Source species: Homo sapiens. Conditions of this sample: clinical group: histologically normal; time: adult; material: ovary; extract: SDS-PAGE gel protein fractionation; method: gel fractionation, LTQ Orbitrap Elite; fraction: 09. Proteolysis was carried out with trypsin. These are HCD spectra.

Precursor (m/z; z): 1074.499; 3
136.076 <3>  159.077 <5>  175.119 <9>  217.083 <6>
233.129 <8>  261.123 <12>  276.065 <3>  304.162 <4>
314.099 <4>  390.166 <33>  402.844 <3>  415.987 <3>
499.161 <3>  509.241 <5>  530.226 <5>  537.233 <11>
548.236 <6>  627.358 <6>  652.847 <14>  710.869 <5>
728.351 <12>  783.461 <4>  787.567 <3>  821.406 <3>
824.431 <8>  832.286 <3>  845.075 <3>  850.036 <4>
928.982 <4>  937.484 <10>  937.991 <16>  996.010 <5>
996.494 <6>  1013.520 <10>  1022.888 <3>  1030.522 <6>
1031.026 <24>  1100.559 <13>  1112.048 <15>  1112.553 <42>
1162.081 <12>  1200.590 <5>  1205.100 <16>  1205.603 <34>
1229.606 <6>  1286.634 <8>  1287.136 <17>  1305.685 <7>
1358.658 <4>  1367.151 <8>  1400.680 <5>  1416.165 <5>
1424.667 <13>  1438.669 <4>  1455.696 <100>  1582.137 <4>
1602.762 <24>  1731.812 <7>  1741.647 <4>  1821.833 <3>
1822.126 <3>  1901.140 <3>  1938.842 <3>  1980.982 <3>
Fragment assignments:
| m/z | ion |
|---|---|
| 136.076 | Imm-Y |
| 159.077 | b2 |
| 175.119 | y1 |
| 627.358 | y5 |
| 710.869 | y11^2 |
| 783.461 | y6 |
| 824.431 | y13^2 |
| 928.982 | y15-H2O^2 |
| 937.991 | y15^2 |
| 1031.026 | y17^2 |
| 1112.553 | y18^2 |
| 1162.081 | y19^2 |
| 1205.603 | y20^2 |
| 1287.136 | y21^2 |
| 1305.685 | y10 |
| 1358.658 | y22-NH3^2 |
| 1367.151 | y22^2 |
Possible peptides:
#1 ASSENC(cam)YSVYADQVNIDYLMN(deam)RPQNLR, probability 90%
#2 ASSENC(cam)YSVYADQVN(deam)IDYLMNRPQNLR, probability 10%
Too few site-determining ions to place the modification firmly.
Formula: C136H209N39O48S2 | Cleavages seen: 14 of 26 | Organism: Homo sapiens | Neutral mass: 3220.475 Da | Stretches of unproven order: A1-S2, S3-N5, A11-D12, Q13-V14, N15-I16, Y18-N21, P23-L26